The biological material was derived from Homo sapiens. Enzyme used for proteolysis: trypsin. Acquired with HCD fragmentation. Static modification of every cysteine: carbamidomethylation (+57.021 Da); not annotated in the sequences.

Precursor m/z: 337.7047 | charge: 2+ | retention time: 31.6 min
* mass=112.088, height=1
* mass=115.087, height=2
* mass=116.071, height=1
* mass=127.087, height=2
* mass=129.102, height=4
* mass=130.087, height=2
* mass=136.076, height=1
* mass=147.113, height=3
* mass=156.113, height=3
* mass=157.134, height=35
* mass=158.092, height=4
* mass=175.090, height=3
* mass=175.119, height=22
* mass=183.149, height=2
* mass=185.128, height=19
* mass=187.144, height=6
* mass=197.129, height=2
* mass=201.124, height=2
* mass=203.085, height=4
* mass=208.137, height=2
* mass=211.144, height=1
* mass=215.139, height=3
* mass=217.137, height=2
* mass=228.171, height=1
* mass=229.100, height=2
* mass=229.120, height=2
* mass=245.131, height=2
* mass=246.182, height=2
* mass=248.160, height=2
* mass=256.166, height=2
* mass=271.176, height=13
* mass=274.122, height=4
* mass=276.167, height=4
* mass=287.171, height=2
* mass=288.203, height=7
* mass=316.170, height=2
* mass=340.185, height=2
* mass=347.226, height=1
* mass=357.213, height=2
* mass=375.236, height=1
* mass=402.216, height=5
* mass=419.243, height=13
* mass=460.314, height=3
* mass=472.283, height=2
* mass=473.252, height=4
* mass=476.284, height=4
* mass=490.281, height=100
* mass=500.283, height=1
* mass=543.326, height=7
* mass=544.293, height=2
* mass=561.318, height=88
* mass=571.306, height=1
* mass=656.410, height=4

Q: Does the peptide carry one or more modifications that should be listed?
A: Modifications to report: none.

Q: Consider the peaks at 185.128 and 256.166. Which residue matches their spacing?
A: The match is alanine (A): gap 71.038, residue mass 71.037.

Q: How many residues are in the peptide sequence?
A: The peptide is 6 residues long.

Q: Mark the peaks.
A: y(4) 490.281, y(5) 561.318, a(2) 157.134, y(1) 175.119, b(2) 185.128, y(3) 419.243, y(2)-NH3 271.176, y(2) 288.203, y(3)-NH3 402.216, AAM internal 274.122, AM internal 203.085, y(1)-NH3 158.092, y(4)-NH3 473.252, AM-CO internal 175.090, b(3) 256.166, ML internal 245.131, AML internal 316.170, y(5)-NH3 544.293, ML-CO internal 217.137, Imm-R-NH3 112.088, a(3) 228.171

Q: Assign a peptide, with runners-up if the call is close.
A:
* LAAMLR (0.95)

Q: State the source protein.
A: 26S proteasome non-ATPase regulatory subunit 2 (PSMD2, Q13200), residues 741 to 746 (shared; other genes: 4).